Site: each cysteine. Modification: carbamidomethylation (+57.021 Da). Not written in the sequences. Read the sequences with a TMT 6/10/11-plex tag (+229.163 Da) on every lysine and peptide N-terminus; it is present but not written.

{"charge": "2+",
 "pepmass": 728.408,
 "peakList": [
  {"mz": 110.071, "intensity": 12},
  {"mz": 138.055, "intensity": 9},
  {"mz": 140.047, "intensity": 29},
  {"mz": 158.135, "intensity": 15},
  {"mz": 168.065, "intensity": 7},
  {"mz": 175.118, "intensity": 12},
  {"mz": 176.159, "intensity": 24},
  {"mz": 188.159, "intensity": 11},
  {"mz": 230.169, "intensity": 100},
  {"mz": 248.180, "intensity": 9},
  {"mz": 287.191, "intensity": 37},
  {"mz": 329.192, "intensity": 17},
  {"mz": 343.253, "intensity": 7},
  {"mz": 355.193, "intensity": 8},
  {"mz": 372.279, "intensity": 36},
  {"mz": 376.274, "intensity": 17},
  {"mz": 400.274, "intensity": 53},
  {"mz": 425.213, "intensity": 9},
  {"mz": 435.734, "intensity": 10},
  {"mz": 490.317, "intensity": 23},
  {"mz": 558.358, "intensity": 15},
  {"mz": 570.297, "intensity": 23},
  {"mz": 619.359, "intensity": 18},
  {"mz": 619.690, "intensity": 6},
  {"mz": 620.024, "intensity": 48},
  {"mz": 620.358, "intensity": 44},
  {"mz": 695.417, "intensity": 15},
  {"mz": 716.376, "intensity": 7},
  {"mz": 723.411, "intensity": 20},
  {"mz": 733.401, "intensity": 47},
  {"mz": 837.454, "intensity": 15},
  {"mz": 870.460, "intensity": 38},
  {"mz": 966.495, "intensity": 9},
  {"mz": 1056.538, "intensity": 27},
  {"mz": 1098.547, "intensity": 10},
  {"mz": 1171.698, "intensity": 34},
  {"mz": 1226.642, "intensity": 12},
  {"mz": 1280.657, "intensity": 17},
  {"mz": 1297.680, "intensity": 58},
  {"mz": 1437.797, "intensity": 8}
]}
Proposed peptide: GIWHNENK (0.99)
Elemental formula: C60[13C]8H104N16[15N]2O17; Monoisotopic mass: 1454.8036 Da; Explained intensity: 54%; Bonds covered: 7 of 7; Protein match: creatine kinase (cytoplasmic creatine kinase, A7RQU9); Protein positions: 212-219; Stretches of unproven order: none
Explained peaks: 110.071: imm(H), 230.169: cleaved tag, 287.191: b1, 372.279: a2, 376.274: y1, 400.274: b2, 435.734: y5^2, 490.317: y2, 558.358: a3, 619.359: y3, 695.417: a4, 716.376: y4-17, 723.411: b4, 733.401: y4, 837.454: b5, 870.460: y5, 966.495: b6, 1056.538: y6

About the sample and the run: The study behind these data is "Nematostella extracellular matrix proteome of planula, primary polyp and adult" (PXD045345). Sample organism: Nematostella vectensis. Experimental condition: material: decellularized mesoglea (extracellular matrix). The proteins underwent trypsin digestion. Instrument of acquisition: Q Exactive.